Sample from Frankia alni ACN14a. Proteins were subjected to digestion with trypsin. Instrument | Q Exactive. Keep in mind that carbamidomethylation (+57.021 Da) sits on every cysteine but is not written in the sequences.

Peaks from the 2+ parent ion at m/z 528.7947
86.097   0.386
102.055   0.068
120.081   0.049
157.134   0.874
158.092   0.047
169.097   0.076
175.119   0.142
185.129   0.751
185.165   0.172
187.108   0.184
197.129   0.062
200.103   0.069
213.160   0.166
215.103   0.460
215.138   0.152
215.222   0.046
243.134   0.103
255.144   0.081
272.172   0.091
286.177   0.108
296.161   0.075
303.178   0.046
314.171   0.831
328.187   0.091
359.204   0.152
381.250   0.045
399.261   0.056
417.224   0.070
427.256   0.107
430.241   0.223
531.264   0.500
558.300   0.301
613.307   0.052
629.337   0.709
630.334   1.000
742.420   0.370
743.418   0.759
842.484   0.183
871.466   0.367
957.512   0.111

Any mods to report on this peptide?
No, nothing to report.

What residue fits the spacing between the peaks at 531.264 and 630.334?
The difference is 99.070, which corresponds to valine (V), residue mass 99.068.

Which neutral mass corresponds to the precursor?
It is 1055.575 Da, since (m/z − 1.00728) × 2 gives that value.

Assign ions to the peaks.
m/z 175.119: y1 +R
m/z 303.178: y3 +AG
m/z 417.224: y4 +N
m/z 531.264: y5 +N
m/z 630.334: y6 +V
m/z 743.418: y7 +L
m/z 842.484: y8 +V
m/z 957.512: y9 +D
m/z 215.103: b2 +VD
m/z 314.171: b3 +V
m/z 427.256: b4 +L
m/z 158.092: y1-NH3
m/z 613.307: y6-NH3
m/z 296.161: b3-H2O
m/z 187.108: a2
m/z 286.177: a3
m/z 399.261: a4
m/z 185.165: VL-CO internal
m/z 213.160: VL internal
m/z 328.187: DVL internal
m/z 86.097: immonium L/I

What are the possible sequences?
1) VDVLVNNAGR | very strong, 99%

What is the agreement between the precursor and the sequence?
The error is +2.4 ppm, given a calculated m/z of 528.7935.

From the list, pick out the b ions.
b2, b3 and b4.

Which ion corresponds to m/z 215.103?
The peak at m/z 215.103 is b2: the first 2 residues (VD), charge 1+.